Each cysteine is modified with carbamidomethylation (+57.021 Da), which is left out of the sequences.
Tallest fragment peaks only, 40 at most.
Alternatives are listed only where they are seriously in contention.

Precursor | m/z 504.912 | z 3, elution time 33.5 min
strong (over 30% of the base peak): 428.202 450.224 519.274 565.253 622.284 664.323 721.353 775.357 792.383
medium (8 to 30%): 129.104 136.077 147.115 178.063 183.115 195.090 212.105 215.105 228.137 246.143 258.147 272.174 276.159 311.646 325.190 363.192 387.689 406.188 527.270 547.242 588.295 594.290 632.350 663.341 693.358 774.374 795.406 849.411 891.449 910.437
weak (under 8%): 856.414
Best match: HPNLCVQVN[Deamidated]SSEK
Match confidence: 99%
Molecular formula: C62H101N19O23S | Calculated mass: 1511.7038 Da | Protein: Interleukin-17 receptor C (IL17RC, Q8NAC3) | Residues: 435-447 | Protein's organism: Homo sapiens
Identified fragments: y1-H2O (129.104); y1 (147.115); internal PN (212.105); internal VN[Deamidated] (215.105); internal NL (228.137); y2-H2O (258.147); y2 (276.159); b5++ (311.646); internal PNL (325.190); y3 (363.192); y7-H2O++ (387.689); y4 (450.224); y5-H2O (547.242); y5 (565.253); a5 (594.290); b5 (622.284); y6 (664.323); a6 (693.358); b6 (721.353); y7-H2O (774.374); y7-NH3 (775.357); y7 (792.383); b7 (849.411); y8 (891.449)

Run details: Origin (species): Homo sapiens. Spectra were acquired by HCD fragmentation.